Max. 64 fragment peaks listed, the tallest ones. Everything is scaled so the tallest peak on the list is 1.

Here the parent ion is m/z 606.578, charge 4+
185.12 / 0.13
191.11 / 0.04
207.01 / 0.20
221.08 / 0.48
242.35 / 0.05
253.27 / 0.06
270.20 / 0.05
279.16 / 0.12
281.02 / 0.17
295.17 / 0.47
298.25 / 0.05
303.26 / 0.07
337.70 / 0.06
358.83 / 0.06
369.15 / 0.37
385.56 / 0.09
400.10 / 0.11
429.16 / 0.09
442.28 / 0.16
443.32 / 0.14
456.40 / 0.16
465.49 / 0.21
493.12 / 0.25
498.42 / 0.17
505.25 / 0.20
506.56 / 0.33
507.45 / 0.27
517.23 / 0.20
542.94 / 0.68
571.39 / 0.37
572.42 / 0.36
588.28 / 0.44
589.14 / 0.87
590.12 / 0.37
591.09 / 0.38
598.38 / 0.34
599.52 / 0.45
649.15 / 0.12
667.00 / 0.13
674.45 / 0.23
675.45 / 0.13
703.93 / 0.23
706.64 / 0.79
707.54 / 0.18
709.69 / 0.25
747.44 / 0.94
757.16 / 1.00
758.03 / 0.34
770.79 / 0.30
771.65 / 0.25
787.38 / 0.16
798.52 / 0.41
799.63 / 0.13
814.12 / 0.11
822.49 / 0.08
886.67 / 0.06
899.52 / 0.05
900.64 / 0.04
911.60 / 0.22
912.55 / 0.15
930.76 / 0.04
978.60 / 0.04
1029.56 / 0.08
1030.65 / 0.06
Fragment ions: 303.26 [y2 +KR], 442.28 [y7++], 599.52 [y10++ +LSN], 649.15 [y11++ +V], 706.64 [y12++ +S[Formyl]], 757.16 [y13++ +T], 505.25 [y13+++], 667.00 [y17+++], 709.69 [y18+++ +Q], 747.44 [y19+++ +L], 185.12 [b2 +IA], 298.25 [b3 +L], 798.52 [b7], 911.60 [b8 +I], 456.40 [b8++], 270.20 [a3], 542.94 [y14+++ or y9++], 770.79 [b14++ or y20+++], 799.63 [b7 13C], 912.55 [b8 13C]
Proposed sequence: IALQDKEITS[Formyl]VLSNLHESNKR
Probability correct: 80%
Lower-ranked matches: IALQDKEIT[Formyl]SVLSNLHESNKR, probability 5%
The doubt is over which residue is modified.
Protein: Transcription regulatory protein SNF12 (SNF12, P53628)
Species: Saccharomyces cerevisiae

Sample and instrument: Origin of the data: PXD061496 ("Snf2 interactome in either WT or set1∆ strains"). The biological source of the sample is Saccharomyces cerevisiae. The sample: material: Snf2-GFP affinity purification; extract: GFP nanobody pull-down, in-gel trypsin digest. Proteins were proteolysed with trypsin. Instrument for these spectra: Orbitrap Fusion. Low-resolution MS/MS; allow 0.5 m/z on fragment masses.